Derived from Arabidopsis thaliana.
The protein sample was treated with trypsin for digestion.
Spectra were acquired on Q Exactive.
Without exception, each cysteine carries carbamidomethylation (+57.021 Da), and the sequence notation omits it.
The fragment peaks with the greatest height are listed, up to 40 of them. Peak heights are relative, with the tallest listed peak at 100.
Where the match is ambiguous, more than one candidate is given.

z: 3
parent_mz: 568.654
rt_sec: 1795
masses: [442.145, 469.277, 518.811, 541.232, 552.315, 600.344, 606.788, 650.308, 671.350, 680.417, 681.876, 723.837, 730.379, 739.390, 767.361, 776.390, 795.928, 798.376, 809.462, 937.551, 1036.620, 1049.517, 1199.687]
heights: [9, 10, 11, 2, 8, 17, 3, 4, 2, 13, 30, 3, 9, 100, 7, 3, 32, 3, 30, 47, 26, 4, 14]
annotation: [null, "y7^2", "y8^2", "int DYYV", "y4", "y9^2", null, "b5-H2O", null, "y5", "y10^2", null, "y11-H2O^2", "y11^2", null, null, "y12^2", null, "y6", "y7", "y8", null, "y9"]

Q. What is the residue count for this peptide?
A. Peptide length = 13 residues.

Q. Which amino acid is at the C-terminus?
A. Arginine (R).

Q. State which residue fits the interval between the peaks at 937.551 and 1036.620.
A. A gap of 99.069 fits valine (V), residue mass 99.068.

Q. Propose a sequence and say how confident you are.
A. LIDYYVKEKYTLR - confident, 99%

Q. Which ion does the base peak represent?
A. m/z 739.390 is labelled y11^2, which refers to the last 11 residues (DYYVKEKYTLR), charge 2+.

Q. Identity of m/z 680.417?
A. m/z 680.417 is identified as y5, representing the last 5 residues (KYTLR), charge 1+.